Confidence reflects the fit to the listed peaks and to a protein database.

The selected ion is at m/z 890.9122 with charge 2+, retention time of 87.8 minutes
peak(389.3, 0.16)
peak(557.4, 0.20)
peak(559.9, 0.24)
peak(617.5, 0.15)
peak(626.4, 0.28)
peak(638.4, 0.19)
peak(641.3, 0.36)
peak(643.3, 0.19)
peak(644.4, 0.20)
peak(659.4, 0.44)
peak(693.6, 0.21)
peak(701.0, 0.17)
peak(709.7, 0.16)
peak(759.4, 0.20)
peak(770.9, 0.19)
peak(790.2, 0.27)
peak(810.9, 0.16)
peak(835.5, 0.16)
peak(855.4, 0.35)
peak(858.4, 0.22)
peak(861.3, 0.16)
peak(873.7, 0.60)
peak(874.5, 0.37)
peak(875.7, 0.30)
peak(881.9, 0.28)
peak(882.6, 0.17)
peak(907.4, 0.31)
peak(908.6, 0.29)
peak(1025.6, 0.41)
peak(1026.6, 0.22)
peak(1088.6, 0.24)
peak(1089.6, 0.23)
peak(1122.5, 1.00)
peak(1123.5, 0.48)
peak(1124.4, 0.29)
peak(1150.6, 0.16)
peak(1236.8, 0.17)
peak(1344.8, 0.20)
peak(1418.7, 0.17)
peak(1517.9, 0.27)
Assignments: b6-H2O (641.3), b6 (659.4), y6 (693.6), precursor-H2O++ (881.9), y8 (907.4), b10 (1088.6), y10 (1122.5), y10 isotope (1123.5)
Shortlist:
#1 DAEETISQTIDTIVDM | 30%
Precursor neutral mass: 1779.810 Da

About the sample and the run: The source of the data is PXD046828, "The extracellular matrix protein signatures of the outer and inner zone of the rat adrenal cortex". The sample derives from Rattus norvegicus. Recorded for this sample: strain: Sprague-Dawley; extract: decellularized extracellular matrix; sex: female. Peptides were generated by digestion with trypsin. The instrument in this experiment was LTQ Orbitrap Velos; ions were fragmented by CID. Fragment m/z values are accurate only to about 0.5.